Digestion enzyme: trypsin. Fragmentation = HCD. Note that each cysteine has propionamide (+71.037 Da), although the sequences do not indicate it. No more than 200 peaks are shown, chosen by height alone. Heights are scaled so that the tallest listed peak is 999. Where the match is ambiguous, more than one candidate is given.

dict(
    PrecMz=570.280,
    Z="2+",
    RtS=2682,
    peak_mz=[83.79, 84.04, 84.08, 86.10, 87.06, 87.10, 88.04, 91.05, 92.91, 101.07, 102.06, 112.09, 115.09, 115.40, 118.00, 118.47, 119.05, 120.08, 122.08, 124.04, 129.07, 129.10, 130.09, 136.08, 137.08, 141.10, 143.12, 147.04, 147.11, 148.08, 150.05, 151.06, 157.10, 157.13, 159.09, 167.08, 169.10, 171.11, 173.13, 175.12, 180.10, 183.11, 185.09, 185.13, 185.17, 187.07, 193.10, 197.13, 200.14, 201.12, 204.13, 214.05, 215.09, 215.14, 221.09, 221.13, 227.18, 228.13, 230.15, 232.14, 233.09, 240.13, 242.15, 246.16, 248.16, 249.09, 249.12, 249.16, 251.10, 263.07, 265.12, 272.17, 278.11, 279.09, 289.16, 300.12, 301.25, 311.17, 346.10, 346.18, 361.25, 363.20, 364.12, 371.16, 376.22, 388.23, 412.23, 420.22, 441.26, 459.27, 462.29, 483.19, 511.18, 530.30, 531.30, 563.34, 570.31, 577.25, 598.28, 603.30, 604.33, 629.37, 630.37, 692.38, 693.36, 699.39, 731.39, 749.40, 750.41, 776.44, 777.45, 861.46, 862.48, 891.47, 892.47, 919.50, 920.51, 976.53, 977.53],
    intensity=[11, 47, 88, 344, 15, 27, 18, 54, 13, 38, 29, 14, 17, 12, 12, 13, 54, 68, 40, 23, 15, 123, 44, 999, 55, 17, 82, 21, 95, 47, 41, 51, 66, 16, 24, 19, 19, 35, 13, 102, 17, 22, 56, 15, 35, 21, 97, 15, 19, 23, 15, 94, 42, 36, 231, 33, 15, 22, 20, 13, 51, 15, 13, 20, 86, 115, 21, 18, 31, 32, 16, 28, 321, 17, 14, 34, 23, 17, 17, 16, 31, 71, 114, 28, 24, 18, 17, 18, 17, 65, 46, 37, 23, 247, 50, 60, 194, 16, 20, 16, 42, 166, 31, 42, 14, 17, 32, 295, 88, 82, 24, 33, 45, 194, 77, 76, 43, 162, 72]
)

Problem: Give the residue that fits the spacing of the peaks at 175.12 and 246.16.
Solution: Difference 71.04, in line with alanine (A) (residue mass 71.04).

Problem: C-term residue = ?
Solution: Residue: arginine (R).

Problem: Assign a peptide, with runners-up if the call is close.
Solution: TM[+15.9949]DFVAAAAAR
Probability: 99%

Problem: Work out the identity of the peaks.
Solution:
  530.30 y6
  221.09 a2
  891.47 y9
  629.37 y7
  249.09 b2
  364.12 b3
  175.12 y1
  776.44 y8
  892.47 y9 iso1
  120.08 immonium F
  459.27 y5
  185.09 b2-CH4SO
  531.30 y6 iso1
  300.12 b3-CH4SO
  630.37 y7 iso1
  777.45 y8 iso1
  246.16 y2
  88.04 immonium D
  388.23 y4
  346.10 b3-H2O
  112.09 immonium R-NH3
  242.15 int(VAA)